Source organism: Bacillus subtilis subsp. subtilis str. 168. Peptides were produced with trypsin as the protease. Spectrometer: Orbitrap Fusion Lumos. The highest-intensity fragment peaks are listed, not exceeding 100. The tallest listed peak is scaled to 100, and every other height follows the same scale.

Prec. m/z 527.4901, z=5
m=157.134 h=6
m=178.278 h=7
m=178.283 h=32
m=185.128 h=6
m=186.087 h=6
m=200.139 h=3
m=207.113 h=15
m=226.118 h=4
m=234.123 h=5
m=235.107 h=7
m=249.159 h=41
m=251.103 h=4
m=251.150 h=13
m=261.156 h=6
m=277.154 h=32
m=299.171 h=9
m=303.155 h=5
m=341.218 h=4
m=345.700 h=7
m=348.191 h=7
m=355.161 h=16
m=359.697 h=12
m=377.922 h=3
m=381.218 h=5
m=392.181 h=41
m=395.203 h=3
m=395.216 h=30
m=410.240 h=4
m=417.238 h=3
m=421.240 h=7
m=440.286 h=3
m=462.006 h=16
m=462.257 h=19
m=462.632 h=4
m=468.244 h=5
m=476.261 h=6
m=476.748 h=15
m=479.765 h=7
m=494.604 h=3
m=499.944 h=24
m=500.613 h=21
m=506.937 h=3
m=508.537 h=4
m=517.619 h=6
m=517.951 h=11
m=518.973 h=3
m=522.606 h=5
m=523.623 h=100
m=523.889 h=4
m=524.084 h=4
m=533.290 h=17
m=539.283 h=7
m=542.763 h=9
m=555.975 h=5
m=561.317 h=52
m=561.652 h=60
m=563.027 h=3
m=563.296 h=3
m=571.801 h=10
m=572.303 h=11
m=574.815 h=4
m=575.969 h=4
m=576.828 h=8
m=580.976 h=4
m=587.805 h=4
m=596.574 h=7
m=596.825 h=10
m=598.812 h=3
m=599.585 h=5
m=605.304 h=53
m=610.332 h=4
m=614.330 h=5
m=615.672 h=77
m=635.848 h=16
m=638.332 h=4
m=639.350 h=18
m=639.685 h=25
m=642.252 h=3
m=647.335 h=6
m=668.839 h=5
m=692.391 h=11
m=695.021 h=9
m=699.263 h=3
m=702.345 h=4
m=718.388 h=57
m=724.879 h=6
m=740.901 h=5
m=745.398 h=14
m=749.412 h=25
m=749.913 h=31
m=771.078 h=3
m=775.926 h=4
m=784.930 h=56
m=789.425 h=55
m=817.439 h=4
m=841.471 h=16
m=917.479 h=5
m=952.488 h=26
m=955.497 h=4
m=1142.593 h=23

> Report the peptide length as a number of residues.
Number of residues: 24.

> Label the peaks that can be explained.
523.623 [y14^3] | 615.672 [y16^3] | 561.652 [y15^3 13C] | 718.388 [b7] | 784.930 [y14^2] | 789.425 [b8] | 605.304 [b6] | 561.317 [y15^3] | 249.159 [int YL-CO] | 277.154 [int YL] | 749.913 [y13^2 13C] | 395.216 [b8^2] | 952.488 [b9] | 639.685 [y17^3 13C] | 749.412 [y13^2] | 499.944 [y13^3] | 1142.593 [y10] | 639.350 [y17^3] | 533.290 [b10^2] | 355.161 [int PAGE] | 841.471 [y15^2] | 635.848 [y11^2] | 476.748 [b9^2] | 207.113 [int AY-CO] | 745.398 [y6] | 251.150 [b2] | 359.697 [b7^2] | 692.391 [y12^2] | 572.303 [y10^2 13C] | 571.801 [y10^2] | 299.171 [int LAN] | 348.191 [int LAY] | 235.107 [int AY] | 539.283 [int PAGELA] | 261.156 [y2] | 476.261 [b5] | 157.134 [int LA-CO] | 185.128 [int LA] | 186.087 [int AN] | 468.244 [int PAGEL] | 740.901 [y13-NH3^2] | 917.479 [y8] | 303.155 [b6^2] | 775.926 [y14-H2O^2] | 226.118 [int PQ] | 524.084 [precursor-NH3^5] | 523.889 [precursor-H2O^5]

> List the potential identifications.
IHPAGELAYLANIKPQTASFHLNK - confident, 99%

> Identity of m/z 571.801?
m/z 571.801: y10^2, the last 10 residues (PQTASFHLNK), charge 2+.

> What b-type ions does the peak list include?
b2, b5, b6, b7, b8, b9 and b10.

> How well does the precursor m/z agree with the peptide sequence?
A theoretical m/z of 527.4898 puts the error at +0.6 ppm.

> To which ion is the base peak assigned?
mz=523.623; ion=y14^3; description=the last 14 residues (ANIKPQTASFHLNK), charge 3+